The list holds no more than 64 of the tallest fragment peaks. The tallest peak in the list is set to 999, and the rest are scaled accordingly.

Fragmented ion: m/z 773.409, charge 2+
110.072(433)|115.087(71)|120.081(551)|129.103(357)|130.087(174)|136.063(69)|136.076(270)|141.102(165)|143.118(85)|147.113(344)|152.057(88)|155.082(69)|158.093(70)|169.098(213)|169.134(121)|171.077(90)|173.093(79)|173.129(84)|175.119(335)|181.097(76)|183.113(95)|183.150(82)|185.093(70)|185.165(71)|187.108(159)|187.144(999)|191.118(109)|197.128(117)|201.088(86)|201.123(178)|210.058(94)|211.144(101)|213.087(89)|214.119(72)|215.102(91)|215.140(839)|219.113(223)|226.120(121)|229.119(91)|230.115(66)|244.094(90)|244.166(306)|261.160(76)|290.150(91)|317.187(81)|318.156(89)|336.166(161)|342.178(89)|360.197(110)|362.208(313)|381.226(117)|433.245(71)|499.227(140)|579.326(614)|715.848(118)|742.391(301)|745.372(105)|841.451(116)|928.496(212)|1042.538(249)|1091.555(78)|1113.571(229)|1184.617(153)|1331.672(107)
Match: TLFAANSVYPTHPK (99%)
Modified residues: none; Molecular formula: C72H108N18O20; Monoisotopic mass: 1544.7987 Da; Explained intensity: 69%; Backbone bonds with an ion: 11 of 13; Source protein: Hypoxia up-regulated protein 1 (CELE_T24H7.2, Q22758); Taxon: Caenorhabditis elegans; Order taken from the database: T1-L2, P10-T11
Explained peaks: 110.072 = imm H, 120.081 = imm F, 129.103 = y1-18, 130.087 = y1-17, 136.076 = imm Y, 147.113 = y1, 169.098 = internal SV-18, 187.108 = internal SV, 187.144 = a2, 191.118 = internal FA-28, 197.128 = b2-18, 215.140 = b2, 219.113 = internal FA, 244.166 = y2, 261.160 = internal LF, 290.150 = internal FAA, 318.156 = internal PTH-18, 336.166 = internal PTH, 362.208 = b3, 381.226 = y3, 433.245 = b4, 579.326 = y5, 742.391 = y6, 841.451 = y7, 928.496 = y8, 1042.538 = y9, 1113.571 = y10, 1184.617 = y11, 1331.672 = y12

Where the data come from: Species listed for the study: Caenorhabditis elegans and Homo sapiens. Protease: trypsin. MS instrument: Q Exactive HF | fragmentation: HCD.